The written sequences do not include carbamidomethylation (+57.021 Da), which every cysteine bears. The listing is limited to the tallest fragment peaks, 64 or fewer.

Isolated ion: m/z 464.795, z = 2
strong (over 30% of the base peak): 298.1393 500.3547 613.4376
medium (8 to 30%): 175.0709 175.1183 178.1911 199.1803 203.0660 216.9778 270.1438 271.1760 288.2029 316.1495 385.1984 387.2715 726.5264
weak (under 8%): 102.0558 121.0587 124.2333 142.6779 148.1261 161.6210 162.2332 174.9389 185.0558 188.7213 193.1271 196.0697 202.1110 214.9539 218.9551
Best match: DSLILVLR (uncertain); or DSLLLVLR (uncertain)
Mass alone cannot separate the I and L versions.
Interpreted peaks for the first candidate: 175.0709 [a2], 175.1183 [y1], 185.0558 [b2-H2O], 203.0660 [b2], 271.1760 [y2-NH3], 288.2029 [y2], 298.1393 [b3-H2O], 316.1495 [b3], 387.2715 [y3], 500.3547 [y4], 613.4376 [y5], 726.5264 [y6]

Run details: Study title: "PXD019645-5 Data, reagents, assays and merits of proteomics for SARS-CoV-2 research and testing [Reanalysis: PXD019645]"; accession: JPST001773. Digested with trypsin. The measurements were made on Orbitrap Fusion Lumos.